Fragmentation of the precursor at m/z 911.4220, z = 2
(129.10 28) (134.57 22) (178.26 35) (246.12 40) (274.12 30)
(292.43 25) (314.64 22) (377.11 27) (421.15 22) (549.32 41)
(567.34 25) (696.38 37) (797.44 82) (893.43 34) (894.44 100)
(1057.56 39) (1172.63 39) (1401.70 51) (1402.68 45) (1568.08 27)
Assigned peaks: 549.32 y5, 797.44 y7 +TF, 1401.70 y12, 274.12 b2 +SW, 421.15 b3 +M[+15.9949], 129.10 y1-H2O, 246.12 a2, 377.11 internal M[+15.9949]ND
Leading candidate: SWM[+15.9949]NDDFITFSTTIK
Confidence in the match: high, 90%
Molecular formula: C82H120N18O27S; Error: +0.2 ppm; Matched intensity: 42%; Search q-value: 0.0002; Residues the ladder does not order: S1-W2, N4-I8, T9-F10, S11-K15

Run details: The sample: organism: Saccharomyces cerevisiae. The proteins had been digested by trypsin. Fragmentation = HCD.